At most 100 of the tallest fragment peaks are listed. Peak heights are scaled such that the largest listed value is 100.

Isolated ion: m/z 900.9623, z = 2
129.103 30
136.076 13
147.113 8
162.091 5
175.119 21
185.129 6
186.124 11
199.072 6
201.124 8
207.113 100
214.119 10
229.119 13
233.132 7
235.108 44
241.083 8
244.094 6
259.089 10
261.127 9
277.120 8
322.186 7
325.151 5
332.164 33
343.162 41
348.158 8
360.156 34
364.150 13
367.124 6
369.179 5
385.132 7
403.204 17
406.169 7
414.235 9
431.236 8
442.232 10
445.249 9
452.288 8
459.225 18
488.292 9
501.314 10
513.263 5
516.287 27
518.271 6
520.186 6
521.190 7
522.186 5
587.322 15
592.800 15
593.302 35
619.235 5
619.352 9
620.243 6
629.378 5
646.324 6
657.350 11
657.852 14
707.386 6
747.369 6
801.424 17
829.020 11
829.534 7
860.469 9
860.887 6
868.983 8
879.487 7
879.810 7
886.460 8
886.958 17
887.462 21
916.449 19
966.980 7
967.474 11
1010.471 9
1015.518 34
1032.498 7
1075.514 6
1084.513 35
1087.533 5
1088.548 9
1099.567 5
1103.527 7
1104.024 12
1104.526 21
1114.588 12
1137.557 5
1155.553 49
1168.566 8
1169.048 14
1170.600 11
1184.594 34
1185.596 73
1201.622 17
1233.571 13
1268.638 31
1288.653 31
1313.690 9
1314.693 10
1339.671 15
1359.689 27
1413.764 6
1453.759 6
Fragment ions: {"175.119": "y1", "501.314": "y4", "801.424": "y7", "916.449": "y8", "1015.518": "y9", "1114.588": "y10", "1201.622": "y11", "1288.653": "y12", "1359.689": "y13", "229.119": "b2", "343.162": "b3", "442.232": "b4", "513.263": "b5", "1184.594": "y11-NH3", "592.800": "y11-NH3 2+", "325.151": "b3-H2O", "201.124": "a2", "414.235": "a4"}
Peptide: VENVASSVVDANDLNVR (prob. 0.99)
Elemental formula: C74H125N23O29
Calculated mass: 1799.9014 Da
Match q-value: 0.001
Observed mass: 1799.910 Da
Residues whose order the peaks leave open: V1-E2, A11-D13, L14-V16

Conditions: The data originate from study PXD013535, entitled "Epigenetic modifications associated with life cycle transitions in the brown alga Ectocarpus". The specimen is from Ectocarpus siliculosus. Proteins were proteolysed with trypsin. For these measurements the instrument was Q Exactive HF-X and fragmentation was done by HCD.